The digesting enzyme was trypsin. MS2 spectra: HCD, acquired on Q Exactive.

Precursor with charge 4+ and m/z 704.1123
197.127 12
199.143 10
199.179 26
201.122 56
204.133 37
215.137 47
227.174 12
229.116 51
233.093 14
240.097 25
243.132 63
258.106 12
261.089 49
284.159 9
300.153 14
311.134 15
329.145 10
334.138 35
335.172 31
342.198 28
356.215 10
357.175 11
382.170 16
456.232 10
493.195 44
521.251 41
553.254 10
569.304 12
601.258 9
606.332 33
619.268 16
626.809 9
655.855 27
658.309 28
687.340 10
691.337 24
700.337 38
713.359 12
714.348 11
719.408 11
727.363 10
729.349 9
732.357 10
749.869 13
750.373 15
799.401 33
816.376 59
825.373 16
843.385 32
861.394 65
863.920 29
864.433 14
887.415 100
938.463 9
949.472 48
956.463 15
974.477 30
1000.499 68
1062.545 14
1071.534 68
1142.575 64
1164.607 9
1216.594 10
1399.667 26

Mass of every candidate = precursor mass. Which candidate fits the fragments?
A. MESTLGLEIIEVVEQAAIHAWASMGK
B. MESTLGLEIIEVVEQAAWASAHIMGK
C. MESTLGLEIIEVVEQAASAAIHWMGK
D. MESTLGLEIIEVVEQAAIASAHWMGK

D, i.e. MESTLGLEIIEVVEQAAIASAHWMGK. Matched ions (b and y): 18 for A, 16 for B, 18 for C and 21 for D.

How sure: very strong
Assignments: internal TL-H2O = 197.127 | internal VV = 199.143 | internal II-CO = 199.179 | internal EV-CO = 201.122 | y2+ = 204.133 | internal TL = 215.137 | internal II = 227.174 | internal EV = 229.116 | a2+ = 233.093 | internal EQ-H2O = 240.097 | internal LE = 243.132 | internal EQ = 258.106 | b2+ = 261.089 | internal GLE = 300.153 | internal EQA-H2O = 311.134 | internal EQA = 329.145 | y3+ = 335.172 | internal IEV = 342.198 | internal LEI = 356.215 | internal VEQ = 357.175 | y4+ = 521.251 | b6-H2O+ = 601.258 | b6+ = 619.268 | y12-H2O++ = 626.809 | y5+ = 658.309 | y13-H2O++ = 691.337 | y13++ = 700.337 | b7-H2O+ = 714.348 | y6+ = 729.349 | b7+ = 732.357 | y14++ = 749.869 | y14++ 13C = 750.373 | y15++ = 799.401 | y7+ = 816.376 | b8-H2O+ = 843.385 | b8+ = 861.394 | y16++ = 863.920 | y8+ = 887.415 | b9-H2O+ = 956.463 | b9+ = 974.477 | y9+ = 1000.499 | y10+ = 1071.534 | y11+ = 1142.575 | b11+ = 1216.594 | y13+ = 1399.667